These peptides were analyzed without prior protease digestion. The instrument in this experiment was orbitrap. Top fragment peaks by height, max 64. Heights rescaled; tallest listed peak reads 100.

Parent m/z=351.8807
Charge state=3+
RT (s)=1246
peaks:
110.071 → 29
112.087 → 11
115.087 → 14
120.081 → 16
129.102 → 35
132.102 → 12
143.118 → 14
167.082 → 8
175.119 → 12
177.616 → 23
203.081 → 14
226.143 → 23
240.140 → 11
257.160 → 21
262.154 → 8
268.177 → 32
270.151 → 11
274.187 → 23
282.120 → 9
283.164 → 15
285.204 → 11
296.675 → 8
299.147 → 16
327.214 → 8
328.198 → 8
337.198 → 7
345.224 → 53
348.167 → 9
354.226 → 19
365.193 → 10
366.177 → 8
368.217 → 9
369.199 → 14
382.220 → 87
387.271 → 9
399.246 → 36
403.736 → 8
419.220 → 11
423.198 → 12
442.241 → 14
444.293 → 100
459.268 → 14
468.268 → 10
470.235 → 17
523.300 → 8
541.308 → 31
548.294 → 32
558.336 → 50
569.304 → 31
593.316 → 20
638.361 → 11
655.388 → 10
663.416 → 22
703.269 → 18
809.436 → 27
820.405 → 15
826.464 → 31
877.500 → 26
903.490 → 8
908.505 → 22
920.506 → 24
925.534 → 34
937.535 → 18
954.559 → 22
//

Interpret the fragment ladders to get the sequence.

In neutral form, the 3+ precursor at m/z 351.8807 has a mass of 1052.620 Da.

y series, read from the C-terminus, starting from water plus a proton (19.018):
y2 274.187: +255.169 = a mass that would fit R + V
y3 387.271: +113.084 = L/I
y4 444.293: +57.022 = G
y5 558.336: +114.043 = N
y6 655.388: +97.052 = P
y8 925.534: +270.146 = a mass that would fit N + R
MH+ exceeds the last y ion by 128.09, corresponding to K

b ions in order from the N-terminus, measured from a proton (1.007):
b2 285.204: +284.197 = a mass that would fit K + R
b3 399.246: +114.042 = N

Between the cleavages of b 285.204 and y 925.534, by the precursor mass: 156.10 = R

What the steps support is KRNPNGL(255.169 Da); they leave the rest open. L stands for leucine or isoleucine, which have the same mass.

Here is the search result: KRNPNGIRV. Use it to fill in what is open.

RV weighs 255.170, for the gap of 255.169.
Peptide mass: 1052.620 Da (calculated).

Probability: 99%
Interpreted peaks:
112.09	imm(R-NH3)
240.14	b4-NH3++
257.16	y2-NH3
268.18	b2-NH3
274.19	y2
285.20	b2
327.21	int GIR
328.20	y6++
382.22	b3-NH3
387.27	y3
399.25	b3
444.29	y4
541.31	y5-NH3
558.34	y5
593.32	b5-NH3
638.36	y6-NH3
655.39	y6
908.51	y8-NH3
925.53	y8